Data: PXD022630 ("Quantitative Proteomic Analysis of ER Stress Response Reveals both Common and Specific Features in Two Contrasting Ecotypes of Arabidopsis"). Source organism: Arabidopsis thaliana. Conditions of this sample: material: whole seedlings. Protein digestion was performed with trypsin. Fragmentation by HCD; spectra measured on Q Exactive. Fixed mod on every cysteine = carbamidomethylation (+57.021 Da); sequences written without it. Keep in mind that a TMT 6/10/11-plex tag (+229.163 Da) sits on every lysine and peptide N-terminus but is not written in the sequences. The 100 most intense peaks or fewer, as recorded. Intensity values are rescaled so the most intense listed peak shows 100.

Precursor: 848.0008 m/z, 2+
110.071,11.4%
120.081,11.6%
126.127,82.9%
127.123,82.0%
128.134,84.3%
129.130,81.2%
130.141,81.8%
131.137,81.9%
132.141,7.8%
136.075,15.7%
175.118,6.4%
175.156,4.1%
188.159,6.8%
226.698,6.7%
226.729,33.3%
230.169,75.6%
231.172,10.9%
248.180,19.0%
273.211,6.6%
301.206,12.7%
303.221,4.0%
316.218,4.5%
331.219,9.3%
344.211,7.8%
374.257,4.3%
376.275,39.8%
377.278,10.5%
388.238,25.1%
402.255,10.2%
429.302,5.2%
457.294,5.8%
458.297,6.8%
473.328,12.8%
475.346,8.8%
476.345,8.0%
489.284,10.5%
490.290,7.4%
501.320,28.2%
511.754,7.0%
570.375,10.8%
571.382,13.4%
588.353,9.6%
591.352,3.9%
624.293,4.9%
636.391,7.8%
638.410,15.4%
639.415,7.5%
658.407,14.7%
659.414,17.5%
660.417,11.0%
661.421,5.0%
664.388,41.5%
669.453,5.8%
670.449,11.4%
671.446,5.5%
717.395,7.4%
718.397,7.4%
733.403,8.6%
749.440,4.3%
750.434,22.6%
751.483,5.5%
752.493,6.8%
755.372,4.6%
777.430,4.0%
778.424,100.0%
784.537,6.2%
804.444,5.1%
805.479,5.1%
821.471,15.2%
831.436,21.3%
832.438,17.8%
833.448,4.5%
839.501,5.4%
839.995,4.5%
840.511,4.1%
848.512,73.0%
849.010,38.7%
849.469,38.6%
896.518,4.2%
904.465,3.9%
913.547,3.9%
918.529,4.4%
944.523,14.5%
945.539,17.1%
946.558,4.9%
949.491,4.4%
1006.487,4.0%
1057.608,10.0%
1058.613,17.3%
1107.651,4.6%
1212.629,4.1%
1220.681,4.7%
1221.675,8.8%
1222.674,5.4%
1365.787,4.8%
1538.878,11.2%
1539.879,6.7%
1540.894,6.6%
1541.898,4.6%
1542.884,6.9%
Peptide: TASVENLLYVK
How sure: secure, 99%
Monoisotopic mass: 1694.0020 Da; Intensity explained: 51%; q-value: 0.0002; Source protein: Protein XAP5 CIRCADIAN TIMEKEEPER (XCT, Q8H110); Protein positions: 239-249; Organism: Arabidopsis thaliana; Order not fixed by the main ion series: none
Labelled peaks: 128.13 reporter ion, 126.13 reporter ion, 127.12 reporter ion, 131.14 reporter ion, 130.14 reporter ion, 129.13 reporter ion, 230.17 intact tag, 376.28 y1, 831.44 b6, 832.44 b6 isotope, 945.54 b7 isotope, 136.08 immonium Y, 638.41 y3, 944.52 b7, 231.17 intact tag isotope, 489.28 b3, 377.28 y1 isotope, 402.26 b2, 1057.61 b8, 588.35 b4, 331.22 b1, 475.35 y2, 132.14 reporter ion isotope, 639.42 y3 isotope, 717.40 b5, 751.48 y4, 839.50 prec-17^2, 946.56 b7 2nd isotope, 1220.68 b9, 1107.65 y7, 840.00 prec-17^2 isotope, 833.45 b6 2nd isotope, 374.26 a2, 840.51 prec-17^2 2nd isotope, 303.22 a1